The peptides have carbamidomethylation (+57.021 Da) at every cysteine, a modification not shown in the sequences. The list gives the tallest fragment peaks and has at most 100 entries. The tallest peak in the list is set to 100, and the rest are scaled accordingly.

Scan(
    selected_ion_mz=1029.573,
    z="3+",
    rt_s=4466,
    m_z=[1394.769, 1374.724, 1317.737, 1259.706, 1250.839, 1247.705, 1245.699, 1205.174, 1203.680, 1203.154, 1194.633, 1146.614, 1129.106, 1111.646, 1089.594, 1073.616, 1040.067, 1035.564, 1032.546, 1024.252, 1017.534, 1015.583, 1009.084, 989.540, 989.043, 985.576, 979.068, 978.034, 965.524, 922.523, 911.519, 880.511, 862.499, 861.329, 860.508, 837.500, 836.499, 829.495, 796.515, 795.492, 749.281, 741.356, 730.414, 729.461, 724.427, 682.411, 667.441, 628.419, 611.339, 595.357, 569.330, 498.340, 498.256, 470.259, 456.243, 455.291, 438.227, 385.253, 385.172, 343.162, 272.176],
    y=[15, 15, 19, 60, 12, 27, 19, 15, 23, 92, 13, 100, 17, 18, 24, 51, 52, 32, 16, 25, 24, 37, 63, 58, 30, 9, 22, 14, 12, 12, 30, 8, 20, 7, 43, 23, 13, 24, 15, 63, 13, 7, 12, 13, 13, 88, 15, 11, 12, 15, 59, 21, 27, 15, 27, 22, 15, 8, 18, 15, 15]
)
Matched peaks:
b3	343.16
b4-18	438.23
b4	456.24
int. QDLL	470.26
b5	569.33
y5	628.42
b6	682.41
y6	729.46
b7	795.49
y7	860.51
y19^2+	978.03
y10	1073.62
y22^2+	1146.61
y23-17^2+	1194.63
y23^2+	1203.15
y12	1245.70
y24^2+	1259.71
y13	1374.72
Likeliest peptide: VQDLLLLDVTPLSLGLETAGGVMTVLIQR with a sodium ion in place of a proton (+21.982 Da) (unlocalised)
Confidence in the match: possible
Precursor neutral mass: 3085.697 Da

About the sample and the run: Sample from Arabidopsis thaliana. Recorded for this sample: extract: IgG bead affinity purification, in-gel tryptic digest. The digest was prepared with trypsin. The mass spectrometer was maXis.